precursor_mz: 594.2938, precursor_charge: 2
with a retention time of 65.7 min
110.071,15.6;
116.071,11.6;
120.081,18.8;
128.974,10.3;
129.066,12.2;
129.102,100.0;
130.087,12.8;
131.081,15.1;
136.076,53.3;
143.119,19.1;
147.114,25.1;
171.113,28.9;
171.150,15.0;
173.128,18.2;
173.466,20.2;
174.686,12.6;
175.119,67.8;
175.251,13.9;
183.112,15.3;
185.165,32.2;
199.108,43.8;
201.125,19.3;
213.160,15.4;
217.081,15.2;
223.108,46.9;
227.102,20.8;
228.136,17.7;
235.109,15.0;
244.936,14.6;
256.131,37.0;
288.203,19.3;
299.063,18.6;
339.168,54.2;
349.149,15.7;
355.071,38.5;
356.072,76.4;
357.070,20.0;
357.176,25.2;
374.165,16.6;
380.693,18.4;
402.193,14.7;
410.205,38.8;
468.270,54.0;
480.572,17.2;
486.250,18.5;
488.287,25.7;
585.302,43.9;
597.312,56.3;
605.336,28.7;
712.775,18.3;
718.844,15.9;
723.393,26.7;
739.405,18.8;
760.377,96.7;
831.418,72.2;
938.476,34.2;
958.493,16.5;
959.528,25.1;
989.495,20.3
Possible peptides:
* (fo)-GIGTAYEGHVR, good, 85%
Formula: C51H78N16O17
Precursor error: -0.0 ppm
Explained intensity: 42%
From protein: Serine/threonine-protein kinase MRCK alpha (CDC42BPA, Q5VT25)
Organism: Homo sapiens
Peak assignments:
175.119  y1
468.270  y4
597.312  y5
760.377  y6
380.693  y6++
831.418  y7
989.495  y9
199.108  b2
256.131  b3
357.176  b4
339.168  b4-H2O
410.205  b5-H2O
171.113  a2
228.136  a3
235.109  internal AY
110.071  immonium H
136.076  immonium Y

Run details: Sample source (organism): Homo sapiens. The protease here was trypsin. The data come from Orbitrap Fusion.